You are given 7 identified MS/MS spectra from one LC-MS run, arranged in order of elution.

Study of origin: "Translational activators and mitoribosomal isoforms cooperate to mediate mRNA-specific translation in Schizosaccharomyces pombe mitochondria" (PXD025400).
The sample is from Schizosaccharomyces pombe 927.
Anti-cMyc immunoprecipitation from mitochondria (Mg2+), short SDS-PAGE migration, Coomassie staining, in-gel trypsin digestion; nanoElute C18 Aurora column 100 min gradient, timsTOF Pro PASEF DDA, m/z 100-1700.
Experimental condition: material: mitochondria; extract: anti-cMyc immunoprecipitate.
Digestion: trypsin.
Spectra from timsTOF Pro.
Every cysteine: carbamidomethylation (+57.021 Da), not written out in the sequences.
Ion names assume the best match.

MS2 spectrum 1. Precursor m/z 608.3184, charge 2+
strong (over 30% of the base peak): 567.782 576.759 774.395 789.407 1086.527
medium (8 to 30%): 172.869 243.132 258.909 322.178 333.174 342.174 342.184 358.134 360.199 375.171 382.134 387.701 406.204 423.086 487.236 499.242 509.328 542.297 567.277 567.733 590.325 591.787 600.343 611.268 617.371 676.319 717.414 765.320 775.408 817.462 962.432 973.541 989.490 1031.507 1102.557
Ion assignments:
mz,ion
333.174,y3 +GEK
676.319,y6 +NQT
789.407,y7 +I
1031.507,y9 +NQ
1102.557,y10 +A
Plausible peptides:
1. IANQINQTGEK (very strong)
Share of listed intensity explained: 15%; Source protein: Integral membrane protein sed5 (sed5, O13644); Measured neutral mass: 1214.622 Da

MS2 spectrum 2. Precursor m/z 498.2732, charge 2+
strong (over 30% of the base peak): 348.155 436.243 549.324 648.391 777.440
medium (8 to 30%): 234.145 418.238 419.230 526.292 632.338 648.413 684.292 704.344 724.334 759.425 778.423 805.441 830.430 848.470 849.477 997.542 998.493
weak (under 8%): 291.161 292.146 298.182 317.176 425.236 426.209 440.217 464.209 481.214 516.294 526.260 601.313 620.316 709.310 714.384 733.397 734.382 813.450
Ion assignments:
mz,ion
234.145,y2 +SK
436.243,y4 +TT
549.324,y5 +I
648.391,y6 +V
777.440,y7 +E
848.470,y8 +A
348.155,b3 +FAE
759.425,y7-18
Plausible peptides:
1. FAEVITTSK (very strong)
Share of listed intensity explained: 56%; Source protein: Phosphoglycerate kinase (pgk1, O60101); Measured neutral mass: 994.532 Da

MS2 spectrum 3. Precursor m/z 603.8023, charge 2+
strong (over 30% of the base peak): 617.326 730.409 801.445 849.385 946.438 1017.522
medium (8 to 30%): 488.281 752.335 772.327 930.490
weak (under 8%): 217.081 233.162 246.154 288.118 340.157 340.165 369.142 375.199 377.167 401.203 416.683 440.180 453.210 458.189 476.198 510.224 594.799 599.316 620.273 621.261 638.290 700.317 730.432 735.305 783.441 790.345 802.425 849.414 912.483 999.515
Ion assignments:
mz,ion
453.210,y3 +YDR
638.290,y5 +QG
752.335,y6 +N
849.385,y7 +P
946.438,y8 +P
620.273,y5-18
621.261,y5-17
735.305,y6-17
416.683,y7-17(2+)
233.162,a2
594.799,prec-18(2+)
Plausible peptides:
1. LFPPNQGYDR (very strong)
Share of listed intensity explained: 38%; Source protein: Dolichyl-diphosphooligosaccharide--protein glycosyltransferase subunit stt3 (stt3, O94335); Measured neutral mass: 1205.590 Da
Likely also present: STSEALELEAR (2+), giving y3 375.199, b5 476.198, y4 488.281, y5 617.326, y6 730.409, y7 801.445, y8 930.490, y9 1017.522

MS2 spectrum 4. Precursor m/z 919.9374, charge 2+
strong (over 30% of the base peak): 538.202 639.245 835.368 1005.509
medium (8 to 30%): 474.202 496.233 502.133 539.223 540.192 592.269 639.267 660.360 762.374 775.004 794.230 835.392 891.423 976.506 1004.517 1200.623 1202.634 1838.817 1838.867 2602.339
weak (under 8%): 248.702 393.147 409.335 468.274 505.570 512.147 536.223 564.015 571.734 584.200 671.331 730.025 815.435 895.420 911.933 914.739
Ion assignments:
mz,ion
538.202,y4
639.245,y5 +T
835.368,y7 +PV
671.331,b6
891.423,b8 +YG
1004.517,b9 +L
1200.623,b11 +PV
474.202,y4-64
976.506,a9
1838.867,prec
Plausible peptides:
1. EIKGDQYGLPVTPM(ox)M(ox)Q (strong)
Share of listed intensity explained: 49%; Source protein: Protein transport protein sec61 subunit alpha (sec61, P79088); Measured neutral mass: 1837.860 Da

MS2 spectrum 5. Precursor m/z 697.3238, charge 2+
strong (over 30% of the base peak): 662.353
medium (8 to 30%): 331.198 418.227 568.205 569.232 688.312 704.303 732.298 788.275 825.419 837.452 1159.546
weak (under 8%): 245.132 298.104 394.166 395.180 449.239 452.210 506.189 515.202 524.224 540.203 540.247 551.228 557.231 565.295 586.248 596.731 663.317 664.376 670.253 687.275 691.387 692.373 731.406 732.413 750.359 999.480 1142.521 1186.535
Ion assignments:
mz,ion
331.198,y3 +PSK
418.227,y4 +S
565.295,y5 +F
662.353,y6 +P
825.419,y7 +Y
1159.546,y10 +GNY
569.232,b5
732.298,b6 +Y
1142.521,y10-17
551.228,b5-18
704.303,a6
688.312,prec-18(2+)
Plausible peptides:
1. FSGNYYPFSPSK (very strong)
Share of listed intensity explained: 57%; Source protein: Transmembrane GTPase fzo1 (fzo1, Q9USY7); Measured neutral mass: 1392.633 Da

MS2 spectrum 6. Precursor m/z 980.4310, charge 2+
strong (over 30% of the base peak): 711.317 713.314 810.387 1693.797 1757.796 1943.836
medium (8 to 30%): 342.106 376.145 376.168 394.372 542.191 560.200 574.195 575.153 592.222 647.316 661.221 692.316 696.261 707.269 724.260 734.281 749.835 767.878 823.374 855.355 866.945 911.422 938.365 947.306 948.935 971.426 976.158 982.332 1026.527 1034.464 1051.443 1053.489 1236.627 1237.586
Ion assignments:
mz,ion
711.317,y5
810.387,y6 +V
911.422,y7 +T
692.316,y11(2+)
1757.796,y14 +PYN
724.260,b6
647.316,y5-64
1693.797,y14-64
560.200,b5-17
971.426,prec-18(2+)
734.281,internal PYNM(ox)PD
Plausible peptides:
1. DSPYNM(ox)PDLTVPEYM(ox)R (strong)
Share of listed intensity explained: 49%; Source protein: Endopolyphosphatase (ppn1, Q9C1W8); Measured neutral mass: 1958.847 Da

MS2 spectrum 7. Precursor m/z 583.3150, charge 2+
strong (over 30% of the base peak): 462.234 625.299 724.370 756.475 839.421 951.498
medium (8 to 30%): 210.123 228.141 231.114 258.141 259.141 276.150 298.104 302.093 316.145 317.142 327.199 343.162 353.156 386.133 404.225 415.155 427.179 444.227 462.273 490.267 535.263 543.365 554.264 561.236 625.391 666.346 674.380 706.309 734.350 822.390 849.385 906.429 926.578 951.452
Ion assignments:
mz,ion
276.150,y2 +EK
462.234,y3 +W
625.299,y4 +Y
724.370,y5 +V
951.498,y7 +IN
258.141,y2-18
444.227,y3-18
490.267,internal INVY
Plausible peptides:
1. TLINVYWEK (very strong)
Share of listed intensity explained: 35%; Source protein: Ubiquinone biosynthesis protein coq4, mitochondrial (coq4, O94453); Measured neutral mass: 1164.615 Da